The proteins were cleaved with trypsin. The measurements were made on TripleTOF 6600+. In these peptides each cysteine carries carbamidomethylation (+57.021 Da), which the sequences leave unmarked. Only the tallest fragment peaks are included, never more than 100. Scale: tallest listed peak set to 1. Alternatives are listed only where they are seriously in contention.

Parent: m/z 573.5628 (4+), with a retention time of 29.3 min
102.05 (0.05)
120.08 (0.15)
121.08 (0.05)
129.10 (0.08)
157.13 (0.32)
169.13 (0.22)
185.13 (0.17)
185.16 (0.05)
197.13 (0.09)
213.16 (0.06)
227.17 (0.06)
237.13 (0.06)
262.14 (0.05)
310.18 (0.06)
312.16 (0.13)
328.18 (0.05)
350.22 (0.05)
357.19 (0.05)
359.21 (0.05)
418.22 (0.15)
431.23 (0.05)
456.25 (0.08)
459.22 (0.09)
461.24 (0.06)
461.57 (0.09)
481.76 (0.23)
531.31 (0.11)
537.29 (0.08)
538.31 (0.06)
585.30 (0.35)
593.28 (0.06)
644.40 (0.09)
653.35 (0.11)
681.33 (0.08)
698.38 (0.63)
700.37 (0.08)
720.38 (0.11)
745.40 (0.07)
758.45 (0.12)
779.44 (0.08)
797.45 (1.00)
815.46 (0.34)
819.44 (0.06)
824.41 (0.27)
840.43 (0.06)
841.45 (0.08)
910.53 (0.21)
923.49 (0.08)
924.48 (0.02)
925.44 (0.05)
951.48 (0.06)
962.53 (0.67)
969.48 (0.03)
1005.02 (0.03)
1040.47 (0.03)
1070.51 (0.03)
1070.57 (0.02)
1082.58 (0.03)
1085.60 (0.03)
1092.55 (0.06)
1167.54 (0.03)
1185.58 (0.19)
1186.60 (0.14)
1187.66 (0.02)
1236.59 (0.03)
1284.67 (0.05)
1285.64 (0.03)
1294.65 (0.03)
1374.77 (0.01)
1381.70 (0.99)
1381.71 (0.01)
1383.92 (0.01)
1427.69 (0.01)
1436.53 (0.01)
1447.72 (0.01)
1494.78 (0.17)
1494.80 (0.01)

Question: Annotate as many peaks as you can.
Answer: 797.45 (b7); 1381.70 (y12); 698.38 (b6); 585.30 (b5); 824.41 (y7); 169.13 (internal-PV-CO); 910.53 (b8); 1185.58 (y10); 1494.78 (y13); 120.08 (immonium F); 312.16 (internal-PVD); 197.13 (internal-PV); 459.22 (internal-PVDF); 461.57 (y12^3+ M+1); 456.25 (internal-NVEI); 923.49 (y8); 129.10 (y1-H2O); 779.44 (b7-H2O); 461.24 (y12^3+); 593.28 (y10^2+); 213.16 (internal-IV); 357.19 (b3); 102.05 (immonium E); 185.16 (internal-IV-CO); 262.14 (y2); 1284.67 (y11); 1070.57 (y9)

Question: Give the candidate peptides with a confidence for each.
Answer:
  KNNVEIVLPVDFVTADKFDK (0.99)

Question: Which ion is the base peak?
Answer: Peak at m/z 797.45, assigned b7: the first 7 residues (KNNVEIV), charge 1+.

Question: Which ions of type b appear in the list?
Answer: b3, b5, b6, b7 and b8.

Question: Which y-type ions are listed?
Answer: y2, y7, y8, y9, y10, y11, y12 and y13.

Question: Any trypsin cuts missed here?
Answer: Yes, 2: after K1 and K17.